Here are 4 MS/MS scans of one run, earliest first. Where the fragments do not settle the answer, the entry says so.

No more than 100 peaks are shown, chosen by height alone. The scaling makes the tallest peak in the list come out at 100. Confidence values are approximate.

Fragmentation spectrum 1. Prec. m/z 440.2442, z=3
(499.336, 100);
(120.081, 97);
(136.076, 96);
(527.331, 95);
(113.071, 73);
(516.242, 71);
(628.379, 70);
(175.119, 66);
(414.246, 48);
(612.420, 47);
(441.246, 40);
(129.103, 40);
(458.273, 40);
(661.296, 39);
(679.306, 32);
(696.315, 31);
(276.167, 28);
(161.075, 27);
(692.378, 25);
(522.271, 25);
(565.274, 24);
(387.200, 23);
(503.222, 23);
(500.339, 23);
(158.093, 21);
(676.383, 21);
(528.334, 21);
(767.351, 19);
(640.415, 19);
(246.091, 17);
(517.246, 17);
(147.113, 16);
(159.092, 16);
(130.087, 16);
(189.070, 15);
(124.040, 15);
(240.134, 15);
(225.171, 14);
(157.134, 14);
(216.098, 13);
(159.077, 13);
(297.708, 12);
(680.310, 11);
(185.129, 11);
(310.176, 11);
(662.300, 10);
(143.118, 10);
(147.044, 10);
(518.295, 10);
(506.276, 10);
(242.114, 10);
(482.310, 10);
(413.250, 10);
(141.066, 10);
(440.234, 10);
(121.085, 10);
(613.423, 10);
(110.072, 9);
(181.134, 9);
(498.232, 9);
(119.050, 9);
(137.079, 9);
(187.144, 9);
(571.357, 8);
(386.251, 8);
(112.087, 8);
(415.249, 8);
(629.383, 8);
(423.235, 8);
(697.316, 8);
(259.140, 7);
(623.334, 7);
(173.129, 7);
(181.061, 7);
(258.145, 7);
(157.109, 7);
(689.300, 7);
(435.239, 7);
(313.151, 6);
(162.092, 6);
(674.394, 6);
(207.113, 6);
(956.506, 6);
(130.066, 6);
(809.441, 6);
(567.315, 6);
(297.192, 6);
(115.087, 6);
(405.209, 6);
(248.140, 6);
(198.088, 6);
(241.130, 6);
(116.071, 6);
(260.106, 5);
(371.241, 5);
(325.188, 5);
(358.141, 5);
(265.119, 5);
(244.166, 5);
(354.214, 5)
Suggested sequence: none found

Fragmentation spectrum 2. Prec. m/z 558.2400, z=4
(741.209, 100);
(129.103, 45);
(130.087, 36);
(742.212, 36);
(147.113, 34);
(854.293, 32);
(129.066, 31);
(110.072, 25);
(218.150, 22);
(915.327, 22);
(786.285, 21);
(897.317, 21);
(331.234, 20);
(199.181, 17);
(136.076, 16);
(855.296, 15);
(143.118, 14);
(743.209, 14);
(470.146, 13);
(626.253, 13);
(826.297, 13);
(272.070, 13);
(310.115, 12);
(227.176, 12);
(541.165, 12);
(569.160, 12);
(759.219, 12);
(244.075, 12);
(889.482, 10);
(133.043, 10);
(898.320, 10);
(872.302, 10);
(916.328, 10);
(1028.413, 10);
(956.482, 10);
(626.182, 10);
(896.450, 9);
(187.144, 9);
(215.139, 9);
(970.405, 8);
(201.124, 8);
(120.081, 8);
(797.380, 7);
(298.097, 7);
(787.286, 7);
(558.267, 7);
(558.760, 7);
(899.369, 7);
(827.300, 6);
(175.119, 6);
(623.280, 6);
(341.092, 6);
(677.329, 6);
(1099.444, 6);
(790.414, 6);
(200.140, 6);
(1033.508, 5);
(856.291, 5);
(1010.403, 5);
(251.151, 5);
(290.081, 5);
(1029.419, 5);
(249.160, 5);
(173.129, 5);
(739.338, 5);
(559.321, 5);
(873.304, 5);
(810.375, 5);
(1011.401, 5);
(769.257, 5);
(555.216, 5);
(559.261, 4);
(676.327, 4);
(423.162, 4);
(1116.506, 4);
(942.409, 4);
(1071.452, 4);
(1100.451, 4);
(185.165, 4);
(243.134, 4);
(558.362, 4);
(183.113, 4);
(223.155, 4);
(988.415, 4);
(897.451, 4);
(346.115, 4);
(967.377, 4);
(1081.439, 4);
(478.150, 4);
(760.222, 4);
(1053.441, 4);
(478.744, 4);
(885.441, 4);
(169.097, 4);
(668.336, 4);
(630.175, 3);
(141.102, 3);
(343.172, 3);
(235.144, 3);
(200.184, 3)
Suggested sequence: EC[Carbamidomethyl]C[Carbamidomethyl]HGDLLEC[Carbamidomethyl]AD[Dehydrated]DRADLAK
Confidence in the match: low
Runners-up: EC[Carbamidomethyl]C[Carbamidomethyl]HGDLLEC[Carbamidomethyl]ADD[Dehydrated]RADLAK (low); EC[Carbamidomethyl]C[Carbamidomethyl]HGDLLEC[Carbamidomethyl]ADDRAD[Dehydrated]LAK (very low)
Same sequence; the site is what is uncertain.
What each peak is, taking the likeliest candidate: 110.07: imm. H | 129.10: y1-H2O+ | 130.09: y1-NH3+ | 133.04: imm. C(cam) | 147.11: y1+ | 200.14: y2-H2O+ | 201.12: y2-NH3+ | 218.15: y2+ | 272.07: b2-H2O+ | 290.08: b2+ | 310.12: internal HGD | 331.23: y3+ | 343.17: internal DRA | 470.15: internal C[Carbamidomethyl]HGD | 478.74: y9++ | 569.16: b4-H2O+ | 623.28: y11++ | 626.18: b5-H2O+ | 741.21: b6-H2O+ | 742.21: b6-H2O+ iso1 | 743.21: b6-H2O+ iso2 | 759.22: b6+ | 760.22: b6+ iso1 | 854.29: b7-H2O+ | 855.30: b7-H2O+ iso1 | 872.30: b7+ | 873.30: b7+ iso1 | 885.44: y8+ | 956.48: y9+ | 967.38: b8-H2O+ | 1116.51: y10+

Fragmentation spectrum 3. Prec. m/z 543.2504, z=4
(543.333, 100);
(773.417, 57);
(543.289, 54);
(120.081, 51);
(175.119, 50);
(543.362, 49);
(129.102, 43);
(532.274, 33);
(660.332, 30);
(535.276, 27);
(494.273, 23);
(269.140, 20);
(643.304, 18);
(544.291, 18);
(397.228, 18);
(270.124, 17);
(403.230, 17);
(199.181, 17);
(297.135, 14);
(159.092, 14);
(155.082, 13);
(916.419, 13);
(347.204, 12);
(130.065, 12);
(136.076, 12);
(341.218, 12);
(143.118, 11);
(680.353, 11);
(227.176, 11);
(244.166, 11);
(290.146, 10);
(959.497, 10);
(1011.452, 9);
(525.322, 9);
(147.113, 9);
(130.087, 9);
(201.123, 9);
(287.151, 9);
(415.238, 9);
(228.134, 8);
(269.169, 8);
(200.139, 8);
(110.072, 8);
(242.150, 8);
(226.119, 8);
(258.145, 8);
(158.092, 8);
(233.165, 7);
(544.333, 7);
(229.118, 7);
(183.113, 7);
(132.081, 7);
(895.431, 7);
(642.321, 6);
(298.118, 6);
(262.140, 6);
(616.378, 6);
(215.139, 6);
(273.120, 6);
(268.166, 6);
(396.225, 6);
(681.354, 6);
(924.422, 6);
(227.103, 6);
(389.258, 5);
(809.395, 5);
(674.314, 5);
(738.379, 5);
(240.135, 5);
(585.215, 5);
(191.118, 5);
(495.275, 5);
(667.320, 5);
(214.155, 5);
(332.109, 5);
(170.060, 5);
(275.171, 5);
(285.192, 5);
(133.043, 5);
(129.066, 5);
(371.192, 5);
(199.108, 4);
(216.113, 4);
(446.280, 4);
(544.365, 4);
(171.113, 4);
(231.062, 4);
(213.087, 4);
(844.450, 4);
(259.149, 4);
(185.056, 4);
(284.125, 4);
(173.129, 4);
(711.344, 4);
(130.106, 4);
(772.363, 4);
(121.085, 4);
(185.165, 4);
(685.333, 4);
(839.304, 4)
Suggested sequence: LLDDAMEADK[Carbamidomethyl]SDEWFATR
Confidence in the match: very low
Runners-up: [Carbamidomethyl]-LLDDAMEADKSDEWFATR (very low); LLDDAME[Carbamidomethyl]ADKSDEWFATR (very low)
Same sequence; the site is what is uncertain.
What each peak is, taking the likeliest candidate: 120.08: imm. F | 121.09: imm. F iso1 | 158.09: y1-NH3+ | 159.09: imm. W | 175.12: y1+ | 199.18: a2+ | 227.18: b2+ | 332.11: internal SDE | 347.20: y3+ | 494.27: y4+ | 495.28: y4+ iso1 | 680.35: y5+ | 681.35: y5+ iso1 | 809.40: y6+ | 924.42: y7+ | 1011.45: y8+

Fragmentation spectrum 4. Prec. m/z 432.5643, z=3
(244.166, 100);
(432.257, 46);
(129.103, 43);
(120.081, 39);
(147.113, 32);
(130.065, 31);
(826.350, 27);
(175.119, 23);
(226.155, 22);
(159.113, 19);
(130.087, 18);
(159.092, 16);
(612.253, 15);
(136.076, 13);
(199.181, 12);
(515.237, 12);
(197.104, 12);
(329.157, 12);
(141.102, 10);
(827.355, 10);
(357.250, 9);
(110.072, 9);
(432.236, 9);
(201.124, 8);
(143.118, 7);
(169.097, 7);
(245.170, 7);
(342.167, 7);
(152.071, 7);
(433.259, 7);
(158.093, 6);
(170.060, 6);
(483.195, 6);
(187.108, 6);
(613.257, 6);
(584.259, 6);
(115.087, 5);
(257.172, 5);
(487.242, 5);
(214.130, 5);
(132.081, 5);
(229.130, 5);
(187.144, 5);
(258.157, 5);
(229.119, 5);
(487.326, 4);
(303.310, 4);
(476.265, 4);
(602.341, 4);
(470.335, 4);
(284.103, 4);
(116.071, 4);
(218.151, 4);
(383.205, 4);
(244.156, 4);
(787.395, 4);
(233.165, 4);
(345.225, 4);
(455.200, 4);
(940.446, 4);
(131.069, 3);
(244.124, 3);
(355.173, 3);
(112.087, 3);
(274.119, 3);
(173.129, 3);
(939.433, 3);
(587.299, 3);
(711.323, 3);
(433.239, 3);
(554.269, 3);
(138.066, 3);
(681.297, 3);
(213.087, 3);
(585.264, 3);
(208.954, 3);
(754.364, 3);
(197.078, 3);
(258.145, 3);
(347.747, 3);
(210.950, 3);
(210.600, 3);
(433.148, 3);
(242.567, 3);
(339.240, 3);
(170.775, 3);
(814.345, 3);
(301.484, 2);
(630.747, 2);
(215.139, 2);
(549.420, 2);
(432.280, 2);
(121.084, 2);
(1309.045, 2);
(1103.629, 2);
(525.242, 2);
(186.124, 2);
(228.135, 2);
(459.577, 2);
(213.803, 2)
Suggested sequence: GRDWN[Ammonia-loss]VDLIPK
Confidence in the match: moderate
What each peak is: 112.09: imm. R-NH3 | 129.10: y1-H2O+ | 130.09: y1-NH3+ | 147.11: y1+ | 159.09: imm. W | 197.10: b2-NH3+ | 214.13: b2+ | 226.16: y2-H2O+ | 244.17: y2+ | 245.17: y2+ iso1 | 329.16: b3+ | 339.24: y3-H2O+ | 357.25: y3+ | 470.34: y4+ | 487.24: a4+ | 515.24: b4+ | 584.26: a5+ | 585.26: a5+ iso1 | 612.25: b5+ | 613.26: b5+ iso1 | 711.32: b6+ | 826.35: b7+ | 827.36: b7+ iso1 | 939.43: b8+

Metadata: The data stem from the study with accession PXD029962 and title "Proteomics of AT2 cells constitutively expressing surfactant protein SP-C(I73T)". Sampled organism(s): Mus musculus. The sample: strain: C57BL/6J; material: isolated lung alveolar type 2 cells; genotype: Sftpc I73T knock-in (I73T/CreERT). Cleaved with trypsin. Recorded with HCD fragmentation (instrument: Q Exactive HF).